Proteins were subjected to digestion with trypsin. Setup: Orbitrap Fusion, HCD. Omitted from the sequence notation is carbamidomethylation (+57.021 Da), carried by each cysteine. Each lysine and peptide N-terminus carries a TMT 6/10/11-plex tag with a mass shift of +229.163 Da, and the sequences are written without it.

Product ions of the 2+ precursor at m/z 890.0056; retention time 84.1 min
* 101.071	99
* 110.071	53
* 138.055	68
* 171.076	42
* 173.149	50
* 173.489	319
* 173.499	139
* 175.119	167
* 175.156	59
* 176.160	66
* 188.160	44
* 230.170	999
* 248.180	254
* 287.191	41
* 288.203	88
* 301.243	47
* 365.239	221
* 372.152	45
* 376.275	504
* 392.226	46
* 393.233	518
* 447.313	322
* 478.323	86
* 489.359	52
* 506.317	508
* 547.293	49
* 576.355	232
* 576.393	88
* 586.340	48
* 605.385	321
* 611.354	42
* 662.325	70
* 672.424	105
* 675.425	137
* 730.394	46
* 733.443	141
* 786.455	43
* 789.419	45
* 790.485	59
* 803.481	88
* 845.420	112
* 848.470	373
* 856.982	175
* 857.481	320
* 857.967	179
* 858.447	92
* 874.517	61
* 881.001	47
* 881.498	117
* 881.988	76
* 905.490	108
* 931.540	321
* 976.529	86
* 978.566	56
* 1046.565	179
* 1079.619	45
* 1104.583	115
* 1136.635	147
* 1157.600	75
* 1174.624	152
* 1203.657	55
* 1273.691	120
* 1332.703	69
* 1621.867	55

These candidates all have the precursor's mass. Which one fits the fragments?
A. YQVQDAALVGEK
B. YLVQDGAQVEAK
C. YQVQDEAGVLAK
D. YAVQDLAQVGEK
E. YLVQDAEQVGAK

Choice B (YLVQDGAQVEAK).

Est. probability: 99%
Annotation: 101.071 imm Q | 230.170 whole tag | 365.239 a1 | 372.152 int(QDGA) | 376.275 y1 | 393.233 b1 | 447.313 y2 | 478.323 a2 | 506.317 b2 | 576.355 y3 | 605.385 b3 | 675.425 y4 | 733.443 b4 | 786.455 y5-NH3 | 803.481 y5 | 848.470 b5 | 874.517 y6 | 881.001 p-H2O 2+ | 881.498 p-NH3 2+ | 905.490 b6 | 931.540 y7 | 976.529 b7 | 1046.565 y8 | 1104.583 b8 | 1157.600 y9-NH3 | 1174.624 y9 | 1203.657 b9 | 1273.691 y10 | 1332.703 b10